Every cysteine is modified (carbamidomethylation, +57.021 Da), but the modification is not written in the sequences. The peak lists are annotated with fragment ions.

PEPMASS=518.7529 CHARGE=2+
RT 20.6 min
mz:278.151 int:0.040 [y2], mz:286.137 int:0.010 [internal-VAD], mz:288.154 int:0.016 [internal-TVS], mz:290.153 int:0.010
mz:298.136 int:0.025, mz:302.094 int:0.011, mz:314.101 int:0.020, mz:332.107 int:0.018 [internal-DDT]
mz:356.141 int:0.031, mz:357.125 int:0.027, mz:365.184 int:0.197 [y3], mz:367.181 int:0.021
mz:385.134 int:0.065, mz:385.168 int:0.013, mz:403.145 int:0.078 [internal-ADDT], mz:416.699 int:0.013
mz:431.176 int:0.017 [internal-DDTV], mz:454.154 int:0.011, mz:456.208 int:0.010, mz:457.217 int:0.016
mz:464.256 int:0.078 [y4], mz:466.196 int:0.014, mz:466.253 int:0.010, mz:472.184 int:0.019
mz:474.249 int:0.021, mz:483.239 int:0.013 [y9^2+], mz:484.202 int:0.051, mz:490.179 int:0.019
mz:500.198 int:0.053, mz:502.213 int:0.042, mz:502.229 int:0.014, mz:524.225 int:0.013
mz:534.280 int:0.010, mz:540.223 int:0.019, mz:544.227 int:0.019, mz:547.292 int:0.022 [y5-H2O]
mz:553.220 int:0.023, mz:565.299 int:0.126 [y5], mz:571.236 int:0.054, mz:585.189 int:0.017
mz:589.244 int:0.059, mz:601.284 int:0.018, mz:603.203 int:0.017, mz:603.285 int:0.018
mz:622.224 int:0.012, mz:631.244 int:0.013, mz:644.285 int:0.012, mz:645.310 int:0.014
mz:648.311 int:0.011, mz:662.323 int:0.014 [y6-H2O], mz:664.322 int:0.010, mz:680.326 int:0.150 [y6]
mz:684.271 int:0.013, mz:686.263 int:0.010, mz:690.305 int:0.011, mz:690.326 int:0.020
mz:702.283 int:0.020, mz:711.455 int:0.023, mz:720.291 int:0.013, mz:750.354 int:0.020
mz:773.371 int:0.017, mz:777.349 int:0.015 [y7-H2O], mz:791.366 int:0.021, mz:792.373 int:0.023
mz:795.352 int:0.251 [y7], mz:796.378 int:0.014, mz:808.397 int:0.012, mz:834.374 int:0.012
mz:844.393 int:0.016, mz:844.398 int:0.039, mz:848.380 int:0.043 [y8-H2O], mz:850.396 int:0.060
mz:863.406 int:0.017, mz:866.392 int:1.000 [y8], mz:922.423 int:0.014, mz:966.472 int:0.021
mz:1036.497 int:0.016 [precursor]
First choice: AVADDTVSMK
Certainty: 99%
PTMs: none | Calculated monoisotopic mass: 1035.4907 Da | Error: +0.6 ppm | Matched intensity: 63% | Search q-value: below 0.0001 | Protein match: Ubiquinol-cytochrome c reductase iron-sulfur subunit (CCNA_00505, A0A0H3C5K1) | Precursor neutral mass: 1035.491 Da | Residues the ladder does not order: M9-K10

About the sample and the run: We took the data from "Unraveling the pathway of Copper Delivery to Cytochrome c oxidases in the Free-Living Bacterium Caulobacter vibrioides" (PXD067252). The sample material stems from Caulobacter vibrioides NA1000. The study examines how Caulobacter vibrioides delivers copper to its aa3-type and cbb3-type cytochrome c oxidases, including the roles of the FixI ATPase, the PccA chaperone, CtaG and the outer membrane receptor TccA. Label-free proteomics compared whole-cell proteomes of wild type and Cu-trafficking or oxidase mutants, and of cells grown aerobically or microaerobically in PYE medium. Conditions of this sample: strain: NA1000; material: whole cells. Protease for the digest: trypsin. Run on timsTOF Pro.